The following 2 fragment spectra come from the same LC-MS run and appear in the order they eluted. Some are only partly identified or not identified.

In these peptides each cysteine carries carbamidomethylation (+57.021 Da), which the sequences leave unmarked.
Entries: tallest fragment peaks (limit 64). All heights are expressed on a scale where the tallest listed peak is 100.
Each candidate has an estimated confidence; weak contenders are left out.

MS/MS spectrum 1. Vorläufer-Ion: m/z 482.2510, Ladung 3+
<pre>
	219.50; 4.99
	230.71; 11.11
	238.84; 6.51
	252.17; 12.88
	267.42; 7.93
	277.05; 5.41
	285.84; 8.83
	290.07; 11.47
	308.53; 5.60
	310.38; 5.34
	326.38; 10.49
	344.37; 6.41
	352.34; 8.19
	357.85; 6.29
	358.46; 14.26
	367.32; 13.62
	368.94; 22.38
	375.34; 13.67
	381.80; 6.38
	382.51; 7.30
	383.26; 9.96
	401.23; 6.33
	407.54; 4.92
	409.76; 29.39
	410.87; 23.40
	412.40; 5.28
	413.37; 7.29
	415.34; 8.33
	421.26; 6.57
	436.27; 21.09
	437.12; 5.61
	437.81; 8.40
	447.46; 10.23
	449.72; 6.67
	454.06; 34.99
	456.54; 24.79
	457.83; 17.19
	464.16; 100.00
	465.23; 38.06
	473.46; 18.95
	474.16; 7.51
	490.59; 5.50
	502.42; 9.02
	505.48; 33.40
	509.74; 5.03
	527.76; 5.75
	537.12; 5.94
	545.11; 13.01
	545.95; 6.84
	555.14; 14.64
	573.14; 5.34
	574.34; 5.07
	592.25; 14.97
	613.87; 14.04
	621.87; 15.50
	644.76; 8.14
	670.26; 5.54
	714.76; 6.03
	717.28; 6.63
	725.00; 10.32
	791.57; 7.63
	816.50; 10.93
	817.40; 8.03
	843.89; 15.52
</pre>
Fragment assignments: none made
Putative peptide: not identified

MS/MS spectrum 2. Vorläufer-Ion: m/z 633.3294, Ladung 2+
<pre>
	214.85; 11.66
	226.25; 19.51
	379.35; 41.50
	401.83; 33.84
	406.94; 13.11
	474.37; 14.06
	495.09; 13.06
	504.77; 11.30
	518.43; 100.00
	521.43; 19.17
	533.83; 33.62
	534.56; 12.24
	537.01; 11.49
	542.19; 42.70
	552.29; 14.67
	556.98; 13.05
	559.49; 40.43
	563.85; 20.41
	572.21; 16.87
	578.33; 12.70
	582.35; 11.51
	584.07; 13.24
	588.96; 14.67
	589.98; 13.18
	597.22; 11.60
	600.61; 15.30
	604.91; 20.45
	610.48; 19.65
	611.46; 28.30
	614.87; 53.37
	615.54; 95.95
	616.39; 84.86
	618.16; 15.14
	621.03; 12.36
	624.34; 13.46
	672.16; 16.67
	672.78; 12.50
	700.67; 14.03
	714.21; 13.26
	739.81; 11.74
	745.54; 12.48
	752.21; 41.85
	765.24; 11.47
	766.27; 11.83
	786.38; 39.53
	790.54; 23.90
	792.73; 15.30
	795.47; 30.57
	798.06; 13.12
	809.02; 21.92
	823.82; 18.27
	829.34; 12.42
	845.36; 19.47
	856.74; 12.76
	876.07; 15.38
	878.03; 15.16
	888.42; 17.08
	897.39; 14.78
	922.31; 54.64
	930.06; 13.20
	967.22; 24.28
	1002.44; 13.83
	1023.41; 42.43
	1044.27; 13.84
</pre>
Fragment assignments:
379.35,y3+
572.21,b5+
624.34,prec-H2O++
786.38,b7+
922.31,y8+
1023.41,y9+
Putative peptide: NQTIDTITFGR (moderate, 65%)

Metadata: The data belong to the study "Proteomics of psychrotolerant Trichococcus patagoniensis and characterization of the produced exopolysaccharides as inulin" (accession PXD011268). The sample is from Trichococcus patagoniensis. Conditions of this sample: strain: DSM 18806T; material: cells; treatment: growth at 30 °C; extract: French press lysate, in-gel tryptic digest; fraction: gel slice b. Cleaved with trypsin. Acquisition: CID on LTQ Orbitrap. Fragments were measured at unit resolution, so match them within 0.5 m/z.